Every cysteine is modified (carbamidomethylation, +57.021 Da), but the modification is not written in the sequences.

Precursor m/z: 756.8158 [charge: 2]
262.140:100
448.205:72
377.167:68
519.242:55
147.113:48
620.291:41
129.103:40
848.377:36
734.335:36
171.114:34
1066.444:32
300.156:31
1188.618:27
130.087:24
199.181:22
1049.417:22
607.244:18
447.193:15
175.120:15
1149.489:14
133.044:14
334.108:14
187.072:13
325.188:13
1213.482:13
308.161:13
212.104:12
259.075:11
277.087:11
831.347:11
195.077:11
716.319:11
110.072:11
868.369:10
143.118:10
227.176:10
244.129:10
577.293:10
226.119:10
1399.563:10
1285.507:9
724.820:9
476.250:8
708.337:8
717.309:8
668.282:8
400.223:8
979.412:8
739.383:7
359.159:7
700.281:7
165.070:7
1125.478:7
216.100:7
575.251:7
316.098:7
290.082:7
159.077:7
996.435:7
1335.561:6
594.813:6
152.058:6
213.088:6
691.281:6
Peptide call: LGEM[+15.9949]W[+31.9898]NNTAADDK
Confidence: very likely, 90%
Modified residues: oxidation on M4 and dioxidation on W5
Intensity explained: 74%
Cleavages seen: 12 of 12
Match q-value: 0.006
Neutral mass: 1511.617 Da
Residues whose order the peaks leave open: none
Labelled peaks:
- y1 +K, 147.113
- y2 +D, 262.140
- y3 +D, 377.167
- y4 +A, 448.205
- y5 +A, 519.242
- y6 +T, 620.291
- y7 +N, 734.335
- y8 +N, 848.377
- y9 +W[+31.9898], 1066.444
- y10 +M[+15.9949], 1213.482
- y10^2, 607.244
- y12^2 +GE, 700.281
- b2 +LG, 171.114
- b3 +E, 300.156
- b4 +M[+15.9949], 447.193
- y1-H2O, 129.103
- y1-NH3, 130.087
- y2-H2O, 244.129
- y3-H2O, 359.159
- y7-H2O, 716.319
- y7-NH3, 717.309
- y8-NH3, 831.347
- y9-NH3, 1049.417
- y10-CH4SO, 1149.489
- y12-CH4SO^2, 668.282
- a2, 143.118
- precursor-CH4SO^2, 724.820
- GE-CO internal, 159.077
- GE internal, 187.072
- NT internal, 216.100
- EM[+15.9949]-H2O internal, 259.075
- EM[+15.9949] internal, 277.087
- GEM[+15.9949]-H2O internal, 316.098
- GEM[+15.9949] internal, 334.108

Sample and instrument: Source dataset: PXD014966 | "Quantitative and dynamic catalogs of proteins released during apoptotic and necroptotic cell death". In terms of species, the sample is from Homo sapiens. The enzyme used for digestion was trypsin. The technique used to fragment the peptides was HCD.